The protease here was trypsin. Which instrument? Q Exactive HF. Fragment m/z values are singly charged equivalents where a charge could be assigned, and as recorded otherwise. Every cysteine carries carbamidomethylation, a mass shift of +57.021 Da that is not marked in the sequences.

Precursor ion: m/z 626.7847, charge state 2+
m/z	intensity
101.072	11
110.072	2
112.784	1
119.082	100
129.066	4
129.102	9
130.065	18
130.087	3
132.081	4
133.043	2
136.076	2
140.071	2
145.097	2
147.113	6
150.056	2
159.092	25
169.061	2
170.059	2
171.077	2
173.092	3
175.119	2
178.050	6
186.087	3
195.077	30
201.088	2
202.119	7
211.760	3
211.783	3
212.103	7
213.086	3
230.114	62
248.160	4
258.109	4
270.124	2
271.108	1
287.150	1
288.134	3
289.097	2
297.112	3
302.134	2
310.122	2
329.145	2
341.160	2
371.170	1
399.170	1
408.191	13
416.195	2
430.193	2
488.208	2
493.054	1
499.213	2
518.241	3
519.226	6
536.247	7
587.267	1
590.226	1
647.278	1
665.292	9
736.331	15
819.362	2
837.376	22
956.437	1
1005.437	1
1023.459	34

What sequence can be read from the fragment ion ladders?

The precursor appears at m/z 626.7847 with charge 2+; its neutral mass is 1251.555 Da.

y ions: C-terminus first, starting mass water plus a proton (19.018):
y1 147.113: +128.095 = K
y2 248.160: +101.047 = T
y3 408.191: +160.031 = C(+57.02)
y4 536.247: +128.056 = Q
y5 665.292: +129.045 = E
y6 736.331: +71.039 = A
y7 837.376: +101.045 = T
y8 1023.459: +186.083 = W
Remainder from the last y ion to MH+: 229.10 = a gap that could be Q + T

b series, read from the N-terminus, starting from a proton (1.007):
b2 230.114: +229.107 = a gap that could be Q + T
b3 416.195: +186.081 = W

Result: <gap 229.107>WTAEQCTK, incomplete where a mass is shown.

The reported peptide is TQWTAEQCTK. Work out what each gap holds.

TQ weighs 229.106, for the gap of 229.107.
Total: 1251.555 Da calculated, 1251.555 Da from the precursor.

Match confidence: 0.99
Fragment matches: y1+ (147.113) | y2+ (248.160) | y3+ (408.191) | y4+ (536.247) | y5+ (665.292) | y6+ (736.331) | y7+ (837.376) | y8+ (1023.459) | b2+ (230.114) | b3+ (416.195) | y1-H2O+ (129.102) | y1-NH3+ (130.087) | y4-H2O+ (518.241) | y4-NH3+ (519.226) | y5-H2O+ (647.278) | y7-H2O+ (819.362) | y8-H2O+ (1005.437) | b2-H2O+ (212.103) | b2-NH3+ (213.086) | b3-NH3+ (399.170) | a2+ (202.119) | int. TA-CO (145.097) | int. TA (173.092) | int. AE (201.088) | int. EQ (258.109) | int. WT-H2O (270.124) | int. WT (288.134) | int. QC (289.097) | int. TAE (302.134) | int. AEQ (329.145) | int. TAEQ (430.193) | Q immonium (101.072) | C(cam) immonium (133.043) | W immonium (159.092)